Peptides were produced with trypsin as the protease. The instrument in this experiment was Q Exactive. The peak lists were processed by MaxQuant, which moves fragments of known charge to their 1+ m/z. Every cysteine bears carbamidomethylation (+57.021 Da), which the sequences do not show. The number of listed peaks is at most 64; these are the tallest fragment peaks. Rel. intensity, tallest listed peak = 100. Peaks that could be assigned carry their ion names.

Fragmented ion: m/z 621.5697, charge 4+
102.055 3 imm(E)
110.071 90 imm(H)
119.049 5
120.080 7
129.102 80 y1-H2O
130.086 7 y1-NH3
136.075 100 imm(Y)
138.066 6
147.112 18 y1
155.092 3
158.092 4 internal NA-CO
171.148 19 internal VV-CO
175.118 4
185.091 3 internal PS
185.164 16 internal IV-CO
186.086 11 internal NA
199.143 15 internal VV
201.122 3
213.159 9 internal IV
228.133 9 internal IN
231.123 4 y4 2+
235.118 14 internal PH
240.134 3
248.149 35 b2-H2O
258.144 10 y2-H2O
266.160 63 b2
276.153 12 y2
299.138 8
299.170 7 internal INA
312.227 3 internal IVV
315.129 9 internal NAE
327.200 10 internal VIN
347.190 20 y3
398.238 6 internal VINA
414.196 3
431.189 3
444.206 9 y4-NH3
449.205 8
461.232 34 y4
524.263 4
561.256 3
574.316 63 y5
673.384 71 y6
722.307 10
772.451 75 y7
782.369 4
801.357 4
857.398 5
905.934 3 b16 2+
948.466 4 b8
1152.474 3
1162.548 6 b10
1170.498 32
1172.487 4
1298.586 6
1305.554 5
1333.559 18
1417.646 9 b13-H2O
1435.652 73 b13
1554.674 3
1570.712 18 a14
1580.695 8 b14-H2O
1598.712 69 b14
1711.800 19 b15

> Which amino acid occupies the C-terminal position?
Lysine (K)

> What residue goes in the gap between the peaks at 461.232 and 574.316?
The distance between the peaks is 113.084, which fits the residue mass of leucine or isoleucine (L/I), 113.084.

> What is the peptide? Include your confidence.
HKPSYTPHVDTGDYIVVINAEK (prob. 99%)

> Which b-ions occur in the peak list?
b2, b8, b10, b13, b14, b15 and b16.

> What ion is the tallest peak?
m/z: 136.075 | Ion: imm(Y) | Description: the immonium ion of tyrosine

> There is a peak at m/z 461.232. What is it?
The signal at m/z 461.232 corresponds to y4, namely the last 4 residues (NAEK), charge 1+.